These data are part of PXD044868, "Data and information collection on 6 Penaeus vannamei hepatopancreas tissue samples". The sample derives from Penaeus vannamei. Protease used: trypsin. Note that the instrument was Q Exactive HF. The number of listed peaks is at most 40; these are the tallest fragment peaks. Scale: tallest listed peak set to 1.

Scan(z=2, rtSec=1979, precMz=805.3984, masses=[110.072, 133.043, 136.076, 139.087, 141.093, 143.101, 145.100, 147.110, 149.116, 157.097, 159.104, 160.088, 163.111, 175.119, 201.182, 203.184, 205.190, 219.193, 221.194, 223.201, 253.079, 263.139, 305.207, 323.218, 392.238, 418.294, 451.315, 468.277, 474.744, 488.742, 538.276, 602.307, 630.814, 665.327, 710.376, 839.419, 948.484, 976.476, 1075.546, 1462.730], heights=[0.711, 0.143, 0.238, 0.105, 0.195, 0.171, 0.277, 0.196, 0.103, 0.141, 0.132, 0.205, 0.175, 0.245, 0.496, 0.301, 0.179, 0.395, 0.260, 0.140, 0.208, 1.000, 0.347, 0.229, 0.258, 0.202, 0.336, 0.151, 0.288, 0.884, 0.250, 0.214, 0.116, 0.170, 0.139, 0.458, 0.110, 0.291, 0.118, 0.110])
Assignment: (itraq8)-YNQEHVQGSPF
Probability correct: 99%
Modifications: an iTRAQ 8-plex tag on the N-terminus
Calculated mass: 1608.7839 Da
Precursor error: -1.0 ppm
Bonds covered: 8 of 10
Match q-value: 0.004
From protein: Putative filamin-A isoform X4 (C7M84_021889, A0A3R7Q393)
Taxon: Penaeus vannamei
Termini: one end was not made by the enzyme
Order not fixed by the main ion series: N2-Q3, P10-F11
Explained peaks: 110.072 = H immonium, 136.076 = Y immonium, 263.139 = y2, 468.277 = b1, 488.742 = b5++, 538.276 = b6++, 602.307 = b7++, 630.814 = b8++, 665.327 = b9-H2O++, 710.376 = b3, 839.419 = b4, 948.484 = a5, 976.476 = b5, 1075.546 = b6